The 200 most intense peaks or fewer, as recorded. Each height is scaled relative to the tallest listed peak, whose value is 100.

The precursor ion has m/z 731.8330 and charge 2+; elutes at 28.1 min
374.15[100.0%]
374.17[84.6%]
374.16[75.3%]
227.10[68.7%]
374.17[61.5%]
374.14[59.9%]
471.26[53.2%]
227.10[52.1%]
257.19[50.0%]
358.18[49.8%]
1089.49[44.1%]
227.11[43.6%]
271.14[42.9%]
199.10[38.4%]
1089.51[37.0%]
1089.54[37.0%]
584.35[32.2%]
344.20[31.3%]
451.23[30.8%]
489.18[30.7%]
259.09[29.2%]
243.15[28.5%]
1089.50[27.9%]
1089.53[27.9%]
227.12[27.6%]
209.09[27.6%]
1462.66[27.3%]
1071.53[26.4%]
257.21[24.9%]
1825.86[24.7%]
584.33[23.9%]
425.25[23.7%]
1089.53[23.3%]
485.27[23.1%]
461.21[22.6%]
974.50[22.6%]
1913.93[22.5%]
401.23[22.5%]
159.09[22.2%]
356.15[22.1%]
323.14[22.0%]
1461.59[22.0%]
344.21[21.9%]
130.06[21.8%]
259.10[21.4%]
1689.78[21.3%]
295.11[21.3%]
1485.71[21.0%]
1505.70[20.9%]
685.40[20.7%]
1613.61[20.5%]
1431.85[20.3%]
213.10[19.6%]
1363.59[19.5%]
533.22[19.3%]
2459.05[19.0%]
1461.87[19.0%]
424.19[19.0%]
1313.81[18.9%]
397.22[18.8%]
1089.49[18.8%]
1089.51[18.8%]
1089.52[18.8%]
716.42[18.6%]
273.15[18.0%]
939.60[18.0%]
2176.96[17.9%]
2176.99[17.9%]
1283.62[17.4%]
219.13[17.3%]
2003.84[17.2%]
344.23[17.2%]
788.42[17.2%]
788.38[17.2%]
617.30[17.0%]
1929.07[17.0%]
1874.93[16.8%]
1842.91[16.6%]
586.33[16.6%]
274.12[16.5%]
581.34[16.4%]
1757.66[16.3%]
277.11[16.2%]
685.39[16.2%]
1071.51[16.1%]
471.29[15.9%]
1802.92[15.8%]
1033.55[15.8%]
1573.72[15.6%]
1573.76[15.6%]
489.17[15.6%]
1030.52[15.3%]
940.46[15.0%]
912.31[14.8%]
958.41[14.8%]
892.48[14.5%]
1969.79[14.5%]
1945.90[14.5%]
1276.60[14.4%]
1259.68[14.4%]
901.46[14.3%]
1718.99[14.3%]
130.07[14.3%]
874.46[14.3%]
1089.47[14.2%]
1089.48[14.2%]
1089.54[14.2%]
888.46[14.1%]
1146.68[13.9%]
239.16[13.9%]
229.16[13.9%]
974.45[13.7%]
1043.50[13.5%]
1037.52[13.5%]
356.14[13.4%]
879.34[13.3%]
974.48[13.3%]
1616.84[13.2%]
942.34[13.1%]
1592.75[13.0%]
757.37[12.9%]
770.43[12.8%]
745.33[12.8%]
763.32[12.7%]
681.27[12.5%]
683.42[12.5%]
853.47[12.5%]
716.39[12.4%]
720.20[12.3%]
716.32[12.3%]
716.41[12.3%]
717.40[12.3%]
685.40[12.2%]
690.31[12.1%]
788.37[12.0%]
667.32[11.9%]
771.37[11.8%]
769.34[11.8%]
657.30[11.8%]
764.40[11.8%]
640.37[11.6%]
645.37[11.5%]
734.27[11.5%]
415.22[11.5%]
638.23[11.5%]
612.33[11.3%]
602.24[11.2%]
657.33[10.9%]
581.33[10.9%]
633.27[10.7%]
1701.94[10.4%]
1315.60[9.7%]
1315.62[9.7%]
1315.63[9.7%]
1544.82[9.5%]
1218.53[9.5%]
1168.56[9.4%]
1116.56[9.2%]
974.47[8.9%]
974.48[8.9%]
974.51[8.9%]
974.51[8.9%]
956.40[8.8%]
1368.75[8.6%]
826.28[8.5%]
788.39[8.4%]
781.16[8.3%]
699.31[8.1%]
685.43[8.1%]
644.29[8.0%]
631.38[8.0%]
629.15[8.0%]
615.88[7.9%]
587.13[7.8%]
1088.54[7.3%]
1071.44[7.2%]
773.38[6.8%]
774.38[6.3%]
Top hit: NKDLLTCWDPEE, secure, 99%
Monoisotopic mass: 1461.6446 Da; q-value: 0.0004; Protein: HLA class II histocompatibility antigen, DM beta chain (HLA-DMB, P28068); Position in protein: 47-58; Order taken from the database: N1-K2
Peak annotations:
277.11: y2 +EE
374.16: y3 +P
489.18: y4 +D
879.34: y7 +TCW
243.15: b2 +NK
358.18: b3 +D
471.26: b4 +L
584.35: b5 +L
685.39: b6 +T
788.38: b7 +C
974.50: b8 +W
1089.50: b9 +D
1315.62: b11 +PE
259.09: y2-18
356.15: y3-18
771.37: b7-17
1071.51: b9-18
1168.56: b10-18
1462.66: precursor
159.09: imm W

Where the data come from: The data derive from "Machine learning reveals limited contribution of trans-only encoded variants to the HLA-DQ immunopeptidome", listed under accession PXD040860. Derived from Homo sapiens. Experimental condition: run type: fraction series; strain: IHW09060; material: HLA-homozygous B lymphoblastoid cells; medium: RPMI with 15% fetal bovine serum and sodium pyruvate; extract: HLA-DQ-bound peptides (SPVL3 antibody affinity eluate); fraction: RP-HPLC fraction 23. Digestion enzyme: none used. For these measurements the instrument was TripleTOF 5600.